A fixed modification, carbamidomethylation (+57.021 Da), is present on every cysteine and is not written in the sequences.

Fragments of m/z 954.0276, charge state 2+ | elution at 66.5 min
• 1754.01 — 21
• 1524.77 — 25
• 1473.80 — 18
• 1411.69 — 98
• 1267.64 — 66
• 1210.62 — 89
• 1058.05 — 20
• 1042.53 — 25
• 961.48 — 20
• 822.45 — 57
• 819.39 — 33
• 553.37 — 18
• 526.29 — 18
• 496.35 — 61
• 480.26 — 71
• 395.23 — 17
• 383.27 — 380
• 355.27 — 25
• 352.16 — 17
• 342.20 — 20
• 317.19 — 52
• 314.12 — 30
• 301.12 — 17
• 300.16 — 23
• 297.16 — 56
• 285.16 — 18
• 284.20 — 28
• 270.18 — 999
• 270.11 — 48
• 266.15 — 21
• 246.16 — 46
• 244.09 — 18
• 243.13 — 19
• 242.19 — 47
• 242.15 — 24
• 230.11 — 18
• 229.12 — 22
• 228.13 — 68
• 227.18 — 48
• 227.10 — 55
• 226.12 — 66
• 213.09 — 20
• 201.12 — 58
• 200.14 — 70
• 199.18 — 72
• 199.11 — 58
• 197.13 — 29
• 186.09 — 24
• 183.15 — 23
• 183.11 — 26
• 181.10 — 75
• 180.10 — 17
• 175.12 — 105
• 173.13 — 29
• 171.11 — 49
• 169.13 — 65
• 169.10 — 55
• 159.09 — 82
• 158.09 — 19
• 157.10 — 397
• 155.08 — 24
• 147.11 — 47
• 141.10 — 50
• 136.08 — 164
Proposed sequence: [+43.0058]-LLILGSGPAGYTAAVYAAR (90%)
PTMs: carbamylation on the N-terminus | Calculated mass: 1906.0312 Da | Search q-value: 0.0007 | Observed mass: 1906.041 Da
Marked peaks:
* 175.12 = y1+
* 246.16 = y2+
* 317.19 = y3+
* 480.26 = y4+
* 822.45 = y8+
* 1042.53 = y10+
* 1210.62 = y12+
* 1267.64 = y13+
* 1411.69 = y15+
* 1524.77 = y16+
* 157.10 = b1+
* 270.18 = b2+
* 383.27 = b3+
* 496.35 = b4+
* 553.37 = b5+
* 158.09 = y1-NH3+
* 242.19 = a2+
* 355.27 = a3+
* 141.10 = internal PA-CO
* 155.08 = internal GP
* 169.10 = internal PA
* 171.11 = internal LG
* 199.18 = internal LI-CO
* 226.12 = internal GPA
* 227.18 = internal LI
* 242.15 = internal AAV
* 284.20 = internal ILG
* 136.08 = immonium Y

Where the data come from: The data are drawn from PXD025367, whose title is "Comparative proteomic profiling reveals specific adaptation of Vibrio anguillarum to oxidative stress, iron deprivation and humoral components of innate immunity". The sample was prepared from Vibrio anguillarum. Digested with trypsin. These are HCD spectra acquired on Q Exactive.